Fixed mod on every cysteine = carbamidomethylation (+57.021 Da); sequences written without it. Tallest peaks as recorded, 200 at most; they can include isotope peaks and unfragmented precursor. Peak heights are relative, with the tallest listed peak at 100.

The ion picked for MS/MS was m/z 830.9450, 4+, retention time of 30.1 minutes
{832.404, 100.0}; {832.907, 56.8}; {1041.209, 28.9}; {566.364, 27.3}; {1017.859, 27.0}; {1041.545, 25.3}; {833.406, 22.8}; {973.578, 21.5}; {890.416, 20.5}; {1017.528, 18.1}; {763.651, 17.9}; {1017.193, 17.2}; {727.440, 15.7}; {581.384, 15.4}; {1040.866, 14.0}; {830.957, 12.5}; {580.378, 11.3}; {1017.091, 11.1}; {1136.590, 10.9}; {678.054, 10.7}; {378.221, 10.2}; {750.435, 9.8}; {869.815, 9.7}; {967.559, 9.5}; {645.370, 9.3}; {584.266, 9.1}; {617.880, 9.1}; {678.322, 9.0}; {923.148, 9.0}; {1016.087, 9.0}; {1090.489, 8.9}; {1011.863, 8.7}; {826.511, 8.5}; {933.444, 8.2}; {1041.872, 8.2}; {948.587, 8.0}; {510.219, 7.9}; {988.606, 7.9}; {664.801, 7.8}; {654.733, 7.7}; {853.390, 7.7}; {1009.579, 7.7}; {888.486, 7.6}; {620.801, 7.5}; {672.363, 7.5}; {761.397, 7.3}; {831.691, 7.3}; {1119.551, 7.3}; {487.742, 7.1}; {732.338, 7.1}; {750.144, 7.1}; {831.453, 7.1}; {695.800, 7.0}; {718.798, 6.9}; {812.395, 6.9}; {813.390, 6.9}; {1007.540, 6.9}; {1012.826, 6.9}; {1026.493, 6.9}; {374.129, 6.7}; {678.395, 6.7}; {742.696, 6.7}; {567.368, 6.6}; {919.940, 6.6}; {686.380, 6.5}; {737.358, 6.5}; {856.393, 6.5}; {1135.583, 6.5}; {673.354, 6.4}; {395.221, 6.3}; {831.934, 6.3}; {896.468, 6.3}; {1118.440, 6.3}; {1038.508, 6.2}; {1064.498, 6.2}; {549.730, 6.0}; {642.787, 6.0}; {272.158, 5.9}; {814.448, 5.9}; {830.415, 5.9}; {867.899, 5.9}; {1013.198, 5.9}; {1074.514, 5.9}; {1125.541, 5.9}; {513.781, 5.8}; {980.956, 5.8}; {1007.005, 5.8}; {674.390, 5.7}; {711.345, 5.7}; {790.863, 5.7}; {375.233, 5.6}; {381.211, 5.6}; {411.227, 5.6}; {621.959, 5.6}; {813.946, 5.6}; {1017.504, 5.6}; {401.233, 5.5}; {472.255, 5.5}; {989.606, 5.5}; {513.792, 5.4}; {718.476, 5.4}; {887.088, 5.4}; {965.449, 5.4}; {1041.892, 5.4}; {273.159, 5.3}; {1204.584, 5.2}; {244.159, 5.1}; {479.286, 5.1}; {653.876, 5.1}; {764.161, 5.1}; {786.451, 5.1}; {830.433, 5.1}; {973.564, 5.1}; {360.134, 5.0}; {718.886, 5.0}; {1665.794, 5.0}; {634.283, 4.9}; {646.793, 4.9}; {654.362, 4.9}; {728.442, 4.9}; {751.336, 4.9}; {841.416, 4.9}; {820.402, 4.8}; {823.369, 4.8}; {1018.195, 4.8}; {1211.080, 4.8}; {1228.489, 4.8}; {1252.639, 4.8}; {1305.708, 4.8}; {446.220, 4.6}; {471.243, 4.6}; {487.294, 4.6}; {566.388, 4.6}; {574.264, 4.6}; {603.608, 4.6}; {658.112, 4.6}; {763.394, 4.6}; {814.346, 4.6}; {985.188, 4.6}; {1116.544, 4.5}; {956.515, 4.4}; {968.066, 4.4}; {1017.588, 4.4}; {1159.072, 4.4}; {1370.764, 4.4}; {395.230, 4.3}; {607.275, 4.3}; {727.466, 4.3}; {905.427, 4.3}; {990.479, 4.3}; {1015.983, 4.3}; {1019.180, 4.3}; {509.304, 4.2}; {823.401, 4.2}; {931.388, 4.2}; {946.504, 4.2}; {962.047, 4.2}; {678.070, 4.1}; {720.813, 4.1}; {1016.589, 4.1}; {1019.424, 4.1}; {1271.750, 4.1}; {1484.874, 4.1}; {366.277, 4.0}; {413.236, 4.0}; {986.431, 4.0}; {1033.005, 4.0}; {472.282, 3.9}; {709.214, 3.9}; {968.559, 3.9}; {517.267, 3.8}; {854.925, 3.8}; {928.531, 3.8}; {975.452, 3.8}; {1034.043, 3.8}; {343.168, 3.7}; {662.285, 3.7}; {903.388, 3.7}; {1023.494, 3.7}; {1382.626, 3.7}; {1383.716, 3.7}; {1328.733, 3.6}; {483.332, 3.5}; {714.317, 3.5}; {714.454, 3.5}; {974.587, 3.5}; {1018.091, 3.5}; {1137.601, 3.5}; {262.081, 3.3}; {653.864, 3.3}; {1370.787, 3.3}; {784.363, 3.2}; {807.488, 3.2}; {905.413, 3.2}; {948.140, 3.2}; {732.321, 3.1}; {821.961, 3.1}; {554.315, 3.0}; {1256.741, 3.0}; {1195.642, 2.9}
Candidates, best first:
  TVAPSTCSKPTCPPPE[Methyl]LLGGPSVFIFPPKPK (prob. 0.30)
Measured neutral mass: 3319.751 Da
Fragment matches:
mz,ion
272.158,b_3
487.294,y_8²⁺
566.364,y_5
567.368,y_5+i
645.370,y_18³⁺
826.511,y_7
967.559,y_18²⁺
968.066,y_18²⁺+i
973.578,y_8
974.587,y_8+i
1016.087,y_19²⁺
1016.589,y_19²⁺+i
1017.193,y_28³⁺
1017.528,y_28³⁺+i
1017.859,y_28³⁺+2i
1018.195,y_28³⁺+3i
1033.005,b_20²⁺
1040.866,y_29³⁺
1041.209,y_29³⁺+i
1041.545,y_29³⁺+2i
1041.872,y_29³⁺+3i
1256.741,y_11
1370.764,y_13

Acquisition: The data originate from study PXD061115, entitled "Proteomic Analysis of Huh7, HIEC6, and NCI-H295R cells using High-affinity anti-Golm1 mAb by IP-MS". The sample derives from Homo sapiens. Sample details: strain: HIEC-6; treatment: control IgG pull-down; extract: immunoprecipitation. The digestion used trypsin. The spectra were recorded on Bruker Daltonics timsTOF series.